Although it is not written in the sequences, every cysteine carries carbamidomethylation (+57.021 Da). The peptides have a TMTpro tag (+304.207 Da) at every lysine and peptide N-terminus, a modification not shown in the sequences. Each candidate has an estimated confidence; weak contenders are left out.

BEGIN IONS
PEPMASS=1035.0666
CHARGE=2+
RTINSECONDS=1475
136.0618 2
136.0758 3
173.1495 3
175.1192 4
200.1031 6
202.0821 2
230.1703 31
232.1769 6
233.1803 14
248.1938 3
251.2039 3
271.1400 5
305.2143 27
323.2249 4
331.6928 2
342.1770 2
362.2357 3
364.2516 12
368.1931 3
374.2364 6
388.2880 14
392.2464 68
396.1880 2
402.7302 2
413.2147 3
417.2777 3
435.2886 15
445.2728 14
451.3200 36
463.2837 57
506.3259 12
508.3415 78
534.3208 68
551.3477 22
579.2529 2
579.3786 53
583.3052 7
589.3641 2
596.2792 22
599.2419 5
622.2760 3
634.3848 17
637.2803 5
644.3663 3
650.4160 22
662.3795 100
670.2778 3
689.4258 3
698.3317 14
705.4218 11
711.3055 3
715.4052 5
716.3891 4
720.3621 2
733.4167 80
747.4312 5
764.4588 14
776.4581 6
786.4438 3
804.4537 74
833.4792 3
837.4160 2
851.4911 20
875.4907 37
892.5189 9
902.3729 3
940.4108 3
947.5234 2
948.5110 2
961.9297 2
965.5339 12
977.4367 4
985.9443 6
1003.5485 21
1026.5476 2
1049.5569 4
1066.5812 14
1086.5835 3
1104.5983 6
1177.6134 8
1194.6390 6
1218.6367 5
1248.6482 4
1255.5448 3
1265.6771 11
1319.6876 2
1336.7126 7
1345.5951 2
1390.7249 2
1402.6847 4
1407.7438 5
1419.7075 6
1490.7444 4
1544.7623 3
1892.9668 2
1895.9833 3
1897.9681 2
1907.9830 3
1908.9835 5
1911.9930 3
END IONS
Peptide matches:
  SAAQAAAQTNSNAAGK (prob. 0.99)
Modified residues: only the fixed ones; Molecular formula: C73[13C]14H147N23[15N]4O30; Intensity explained: 79%; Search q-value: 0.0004; Source protein: SERPINE1 mRNA-binding protein 1 (Serbp1, Q9CY58); Residues: 53-68; Species: Mus musculus
Explained peaks:
- 200.1031: internal AQ
- 202.0821: internal NS
- 271.1400: internal AAQ
- 305.2143: tag ion
- 342.1770: internal AAQA
- 364.2516: a_1
- 392.2464: b_1
- 435.2886: a_2
- 445.2728: b_2-H2O
- 451.3200: y_1
- 463.2837: b_2
- 506.3259: a_3
- 508.3415: y_2
- 534.3208: b_3
- 579.3786: y_3
- 634.3848: a_4
- 644.3663: b_4-H2O
- 650.4160: y_4
- 662.3795: b_4
- 705.4218: a_5
- 715.4052: b_5-H2O
- 716.3891: b_5-NH3
- 733.4167: b_5
- 747.4312: y_5-NH3
- 764.4588: y_5
- 776.4581: a_6
- 786.4438: b_6-H2O
- 804.4537: b_6
- 833.4792: y_6-H2O
- 851.4911: y_6
- 875.4907: b_7
- 947.5234: y_7-H2O
- 948.5110: y_7-NH3
- 965.5339: y_7
- 1003.5485: b_8
- 1026.5476: p-NH3(2+)
- 1049.5569: y_8-NH3
- 1066.5812: y_8
- 1086.5835: b_9-H2O
- 1104.5983: b_9
- 1177.6134: y_9-NH3
- 1194.6390: y_9
- 1218.6367: b_10
- 1248.6482: y_10-NH3
- 1265.6771: y_10
- 1319.6876: y_11-NH3
- 1336.7126: y_11
- 1390.7249: y_12-NH3
- 1402.6847: b_12-NH3
- 1407.7438: y_12
- 1419.7075: b_12
- 1490.7444: b_13
- 1544.7623: b_14-NH3

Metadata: Organism(s): Mus musculus. Recorded for this sample: run type: fraction series; material: leukemia cells from xenograft; health: CRLF2-rearranged Ph-like B-cell acute lymphoblastic leukemia; treatment: ruxolitinib in vivo; extract: TiO2 phosphopeptide enrichment; mixed channels: ruxolitinib 0, 3, 7, 28, 56 days in two xenograft models; fraction: 16. Digestion was done with trypsin. Data were collected with HCD fragmentation on Q Exactive HF.